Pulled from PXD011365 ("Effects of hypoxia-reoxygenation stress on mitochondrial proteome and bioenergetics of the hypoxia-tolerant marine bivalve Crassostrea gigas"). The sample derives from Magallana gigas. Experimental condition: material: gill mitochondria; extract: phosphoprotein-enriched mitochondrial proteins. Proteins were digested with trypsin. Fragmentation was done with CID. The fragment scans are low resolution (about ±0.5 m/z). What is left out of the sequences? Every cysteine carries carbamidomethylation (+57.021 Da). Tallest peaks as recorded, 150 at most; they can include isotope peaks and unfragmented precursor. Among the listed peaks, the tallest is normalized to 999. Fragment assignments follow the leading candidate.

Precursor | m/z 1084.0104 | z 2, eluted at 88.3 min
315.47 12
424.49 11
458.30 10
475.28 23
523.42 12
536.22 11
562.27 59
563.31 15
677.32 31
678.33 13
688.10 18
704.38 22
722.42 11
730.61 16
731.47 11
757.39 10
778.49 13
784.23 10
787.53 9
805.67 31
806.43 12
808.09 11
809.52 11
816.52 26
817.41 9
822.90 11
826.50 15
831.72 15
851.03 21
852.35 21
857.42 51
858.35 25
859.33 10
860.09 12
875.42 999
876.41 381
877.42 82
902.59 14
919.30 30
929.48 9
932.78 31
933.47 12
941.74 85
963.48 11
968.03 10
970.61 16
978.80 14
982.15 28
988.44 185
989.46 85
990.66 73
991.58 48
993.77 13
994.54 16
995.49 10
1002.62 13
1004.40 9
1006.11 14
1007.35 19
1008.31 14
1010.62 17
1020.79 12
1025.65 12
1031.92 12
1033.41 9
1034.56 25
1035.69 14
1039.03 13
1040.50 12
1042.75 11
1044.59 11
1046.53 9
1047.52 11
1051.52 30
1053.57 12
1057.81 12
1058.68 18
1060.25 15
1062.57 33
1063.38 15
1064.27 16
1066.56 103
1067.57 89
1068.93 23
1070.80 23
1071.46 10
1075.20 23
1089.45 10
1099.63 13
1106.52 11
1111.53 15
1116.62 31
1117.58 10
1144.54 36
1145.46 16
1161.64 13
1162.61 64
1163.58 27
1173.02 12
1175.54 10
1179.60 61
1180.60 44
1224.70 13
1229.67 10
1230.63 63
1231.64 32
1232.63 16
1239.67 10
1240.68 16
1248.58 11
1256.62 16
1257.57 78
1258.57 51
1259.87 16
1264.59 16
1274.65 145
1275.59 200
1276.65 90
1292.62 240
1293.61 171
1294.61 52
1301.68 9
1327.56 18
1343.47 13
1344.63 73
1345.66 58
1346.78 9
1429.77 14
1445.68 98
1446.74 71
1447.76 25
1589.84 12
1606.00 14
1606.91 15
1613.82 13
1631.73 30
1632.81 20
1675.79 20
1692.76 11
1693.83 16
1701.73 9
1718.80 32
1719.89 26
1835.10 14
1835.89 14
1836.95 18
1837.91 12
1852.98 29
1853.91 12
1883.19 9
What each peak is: y(4) = 475.28, y(5) +S = 562.27, y(6) +D = 677.32, y(8) +PT = 875.42, y(9) +L = 988.44, y(10) +Q = 1116.62, y(11) +N = 1230.63, y(12) +N = 1344.63, y(13) +T = 1445.68, y(14) +W = 1631.73, y(14)++ = 816.52, y(15) +S = 1718.80, y(16)++ +Y = 941.74, b(9) = 1051.52, b(10) +Q = 1179.60, b(11) +L = 1292.62, b(16) = 1852.98, y(8)-H2O = 857.42, y(15)-H2O++ = 851.03, b(6)-H2O = 704.38, b(8)-H2O = 919.30, b(9)-NH3 = 1034.56, b(10)-NH3 = 1162.61, b(11)-H2O = 1274.65, b(11)-NH3 = 1275.59, b(15)-NH3 = 1675.79, prec-H2O++ = 1075.20, y(5) M+1 = 563.31, y(6) M+1 = 678.33, y(8) M+1 = 876.41, y(9) M+1 = 989.46, b(9)-NH3 M+1 = 1035.69, y(10) M+1 = 1117.58, b(10)-NH3 M+1 = 1163.58, b(10) M+1 = 1180.60, y(11) M+1 = 1231.64, b(11)-NH3 M+1 = 1276.65, b(11) M+1 = 1293.61, y(12) M+1 = 1345.66, y(13) M+1 = 1446.74, y(14) M+1 = 1632.81, y(15) M+1 = 1719.89, b(16) M+1 = 1853.91
Candidate peptides:
#1 SVVYSWTNNQLPTDSCPAK | very high, 99%
Modifications: only the fixed ones; Calculated monoisotopic mass: 2166.0052 Da; Observed mass: 2166.006 Da; Residues whose order the peaks leave open: S1-V3, P12-T13, P17-K19